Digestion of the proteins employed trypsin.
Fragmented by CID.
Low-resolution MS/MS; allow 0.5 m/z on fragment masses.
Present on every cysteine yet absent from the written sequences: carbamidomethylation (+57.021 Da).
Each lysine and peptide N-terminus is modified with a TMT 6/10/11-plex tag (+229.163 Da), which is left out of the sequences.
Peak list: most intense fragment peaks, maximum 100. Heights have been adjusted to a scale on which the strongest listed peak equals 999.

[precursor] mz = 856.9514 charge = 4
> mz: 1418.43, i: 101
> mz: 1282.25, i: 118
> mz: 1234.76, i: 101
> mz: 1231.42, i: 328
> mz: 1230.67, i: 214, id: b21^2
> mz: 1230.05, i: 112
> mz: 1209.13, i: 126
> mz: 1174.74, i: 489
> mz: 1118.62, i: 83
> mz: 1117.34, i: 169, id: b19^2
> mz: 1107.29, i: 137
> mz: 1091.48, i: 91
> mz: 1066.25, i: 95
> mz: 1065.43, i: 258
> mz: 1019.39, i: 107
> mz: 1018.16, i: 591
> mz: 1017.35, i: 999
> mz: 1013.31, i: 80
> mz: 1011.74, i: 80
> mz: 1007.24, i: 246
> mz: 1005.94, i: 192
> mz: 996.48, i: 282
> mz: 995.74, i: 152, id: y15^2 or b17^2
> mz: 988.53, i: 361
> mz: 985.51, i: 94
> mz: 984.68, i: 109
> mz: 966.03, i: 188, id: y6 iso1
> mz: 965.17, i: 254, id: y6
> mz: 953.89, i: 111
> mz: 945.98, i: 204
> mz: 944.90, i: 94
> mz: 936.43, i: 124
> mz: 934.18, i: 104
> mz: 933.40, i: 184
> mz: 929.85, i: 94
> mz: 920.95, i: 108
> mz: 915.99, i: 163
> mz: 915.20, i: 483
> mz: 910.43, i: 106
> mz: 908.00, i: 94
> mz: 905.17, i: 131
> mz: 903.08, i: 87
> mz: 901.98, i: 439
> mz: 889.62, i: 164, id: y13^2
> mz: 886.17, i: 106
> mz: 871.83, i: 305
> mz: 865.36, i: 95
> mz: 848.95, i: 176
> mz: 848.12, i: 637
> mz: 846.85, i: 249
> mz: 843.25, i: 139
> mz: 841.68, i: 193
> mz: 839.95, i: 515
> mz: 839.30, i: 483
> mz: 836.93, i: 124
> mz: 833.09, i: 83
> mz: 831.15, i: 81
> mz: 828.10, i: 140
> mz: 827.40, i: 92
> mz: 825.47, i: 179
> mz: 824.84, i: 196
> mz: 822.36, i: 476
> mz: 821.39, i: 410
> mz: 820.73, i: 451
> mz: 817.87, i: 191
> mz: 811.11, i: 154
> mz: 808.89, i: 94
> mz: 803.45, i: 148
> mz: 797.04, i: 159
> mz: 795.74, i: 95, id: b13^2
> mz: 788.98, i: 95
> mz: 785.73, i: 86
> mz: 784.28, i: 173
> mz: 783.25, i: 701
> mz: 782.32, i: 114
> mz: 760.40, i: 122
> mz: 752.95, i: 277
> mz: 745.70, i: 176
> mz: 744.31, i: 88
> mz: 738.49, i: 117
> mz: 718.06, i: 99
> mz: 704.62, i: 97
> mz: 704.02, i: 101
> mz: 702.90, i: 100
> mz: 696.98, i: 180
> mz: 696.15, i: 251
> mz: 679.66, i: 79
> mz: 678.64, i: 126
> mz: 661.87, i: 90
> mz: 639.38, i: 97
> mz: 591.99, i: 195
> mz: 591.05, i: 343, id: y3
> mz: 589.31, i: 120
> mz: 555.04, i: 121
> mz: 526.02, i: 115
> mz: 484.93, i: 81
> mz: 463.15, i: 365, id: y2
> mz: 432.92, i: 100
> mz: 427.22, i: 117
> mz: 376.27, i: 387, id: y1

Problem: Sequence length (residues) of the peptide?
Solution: 27 residues long.

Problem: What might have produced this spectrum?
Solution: FSPLMTAEGLGTRGEDVDQLITCIQSK
Probability: 98%